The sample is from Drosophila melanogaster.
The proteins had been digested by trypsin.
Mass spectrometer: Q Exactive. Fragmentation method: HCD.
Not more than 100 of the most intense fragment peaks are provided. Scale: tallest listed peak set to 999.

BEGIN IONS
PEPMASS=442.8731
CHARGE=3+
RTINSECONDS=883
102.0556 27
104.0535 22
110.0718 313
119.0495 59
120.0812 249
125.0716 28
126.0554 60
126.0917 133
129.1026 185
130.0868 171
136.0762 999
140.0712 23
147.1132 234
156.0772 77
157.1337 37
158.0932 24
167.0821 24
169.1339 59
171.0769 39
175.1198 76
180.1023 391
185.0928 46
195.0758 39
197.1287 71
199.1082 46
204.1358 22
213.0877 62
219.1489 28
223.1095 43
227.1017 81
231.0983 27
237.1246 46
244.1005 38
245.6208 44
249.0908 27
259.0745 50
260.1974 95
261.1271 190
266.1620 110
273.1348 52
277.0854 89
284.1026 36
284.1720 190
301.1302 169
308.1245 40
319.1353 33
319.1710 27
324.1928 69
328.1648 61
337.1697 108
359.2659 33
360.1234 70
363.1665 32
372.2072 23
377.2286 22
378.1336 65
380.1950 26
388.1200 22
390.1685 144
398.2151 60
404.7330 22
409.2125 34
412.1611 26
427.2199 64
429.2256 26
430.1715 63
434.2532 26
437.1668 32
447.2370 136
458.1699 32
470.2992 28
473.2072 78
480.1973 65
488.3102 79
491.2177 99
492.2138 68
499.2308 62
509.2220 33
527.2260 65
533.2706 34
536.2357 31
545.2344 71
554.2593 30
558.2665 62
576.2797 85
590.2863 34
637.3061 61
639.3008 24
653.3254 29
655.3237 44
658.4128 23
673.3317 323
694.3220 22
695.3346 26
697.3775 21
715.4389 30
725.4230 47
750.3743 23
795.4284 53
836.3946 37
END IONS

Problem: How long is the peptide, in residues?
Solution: 10 residues.

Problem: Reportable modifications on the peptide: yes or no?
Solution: Yes, the peptide has oxidation on M2.

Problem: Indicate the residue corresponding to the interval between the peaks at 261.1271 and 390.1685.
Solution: The gap comes to 129.0414. The residue that fits is glutamate (E), residue mass 129.0426.

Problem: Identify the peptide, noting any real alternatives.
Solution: LM[+15.9949]ETYPEYHK
Certainty: 0.99

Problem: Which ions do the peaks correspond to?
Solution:
136.0762  Imm-Y
673.3317  y5
110.0718  Imm-H
147.1132  y1
261.1271  b2
284.1720  y2
129.1026  y1-H2O
130.0868  y1-NH3
301.1302  int YH
390.1685  b3
447.2370  y3
266.1620  y2-H2O
337.1697  y5 2+
491.2177  b4
277.0854  int M[+15.9949]E
576.2797  y4
227.1017  int PE
473.2072  b4-H2O
197.1287  b2-CH4SO
360.1234  int M[+15.9949]ET-H2O
378.1336  int M[+15.9949]ET
527.2260  int PEYH
427.2199  b4-CH4SO
430.1715  int EYH
213.0877  int ET-H2O
558.2665  y4-H2O
328.1648  y5-H2O 2+
273.1348  int YH-CO
259.0745  int M[+15.9949]E-H2O
199.1082  int PE-CO
655.3237  y5-H2O
836.3946  y6
590.2863  b5-CH4SO
249.0908  int M[+15.9949]E-CO
231.0983  int ET
102.0556  Imm-E
412.1611  int EYH-H2O
429.2256  y3-H2O
104.0535  Imm-M